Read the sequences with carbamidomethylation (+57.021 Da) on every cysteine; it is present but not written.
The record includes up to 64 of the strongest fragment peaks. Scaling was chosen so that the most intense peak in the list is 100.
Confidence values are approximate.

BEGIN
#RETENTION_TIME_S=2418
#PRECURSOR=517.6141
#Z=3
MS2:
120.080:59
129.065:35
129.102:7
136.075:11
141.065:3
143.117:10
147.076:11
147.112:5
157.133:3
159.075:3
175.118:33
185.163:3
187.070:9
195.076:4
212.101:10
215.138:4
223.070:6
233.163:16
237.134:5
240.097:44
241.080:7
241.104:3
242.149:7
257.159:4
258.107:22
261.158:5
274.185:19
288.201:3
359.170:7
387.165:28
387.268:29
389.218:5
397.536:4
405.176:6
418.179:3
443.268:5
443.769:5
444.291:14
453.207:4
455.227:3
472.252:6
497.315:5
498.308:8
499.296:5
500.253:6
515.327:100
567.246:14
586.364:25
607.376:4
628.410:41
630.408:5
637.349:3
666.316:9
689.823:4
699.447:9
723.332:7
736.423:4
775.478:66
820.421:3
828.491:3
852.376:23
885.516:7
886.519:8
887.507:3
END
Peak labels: y1 175.118 | b2 237.134 | internal AGI 242.149 | y2-NH3 257.159 | y2 274.185 | y3 387.268 | b8-NH3^2 418.179 | y4 444.291 | b4 453.207 | y5-NH3 498.308 | y5 515.327 | b5 567.246 | y6 586.364 | b6 666.316 | y7 699.447 | b7 723.332 | y8 828.491 | b8 852.376 | y9 885.516 | y9+i 886.519
Hits: {"HVSENVGELAAGIVR": 0.99}
Modified residues: none | Chemical formula: C66H111N21O22 | Precursor error: -0.5 ppm | Protein match: COP9 signalosome complex subunit 3 (csn-3, Q9N425) | Protein's organism: Caenorhabditis elegans | Order not fixed by the main ion series: H1-V2, S3-E4

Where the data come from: The sample under study is from Caenorhabditis elegans. Conditions of this sample: material: embryos; treatment: heat stress (26 °C); extract: GFP-Trap immunoprecipitation. Peptides were produced with trypsin as the protease. Peptides were fragmented with HCD and the spectra were recorded on Orbitrap Exploris 480.